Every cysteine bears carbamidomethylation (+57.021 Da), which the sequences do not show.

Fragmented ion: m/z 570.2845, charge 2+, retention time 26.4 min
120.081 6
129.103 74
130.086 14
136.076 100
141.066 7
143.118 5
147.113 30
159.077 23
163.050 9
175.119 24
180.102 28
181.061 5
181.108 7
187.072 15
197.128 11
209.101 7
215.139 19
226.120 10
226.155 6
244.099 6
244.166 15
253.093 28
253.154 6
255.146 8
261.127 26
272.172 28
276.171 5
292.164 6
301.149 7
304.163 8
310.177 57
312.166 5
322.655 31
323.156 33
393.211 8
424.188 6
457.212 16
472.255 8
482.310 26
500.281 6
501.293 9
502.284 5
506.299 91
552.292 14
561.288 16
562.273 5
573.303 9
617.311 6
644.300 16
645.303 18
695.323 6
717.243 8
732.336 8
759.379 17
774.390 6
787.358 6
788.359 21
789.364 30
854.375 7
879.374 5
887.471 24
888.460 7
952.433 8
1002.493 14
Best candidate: HDKWTPAER (strong)
Molecular formula: C50H74N16O15
Calculated monoisotopic mass: 1138.5520 Da
Cleavages seen: 7 of 8
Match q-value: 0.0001
Fragment assignments:
y1 +R: 175.119
y2 +E: 304.163
y4 +PA: 472.255
y5 +T: 573.303
y6 +W: 759.379
y7 +K: 887.471
y8 +D: 1002.493
b2 +HD: 253.093
precursor-H2O^2: 561.288

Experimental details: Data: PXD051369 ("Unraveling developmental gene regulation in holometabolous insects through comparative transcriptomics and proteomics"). Taxonomy: Bombyx mori. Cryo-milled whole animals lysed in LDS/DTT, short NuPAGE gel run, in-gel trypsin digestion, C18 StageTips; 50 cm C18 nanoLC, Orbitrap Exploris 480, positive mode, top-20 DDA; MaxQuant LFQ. Experimental condition: material: whole animal; time: pupa, day 3 post-pupation; stage: pupa. Digestion of the proteins employed trypsin. The instrument was Orbitrap Exploris 480, and the fragmentation method was HCD.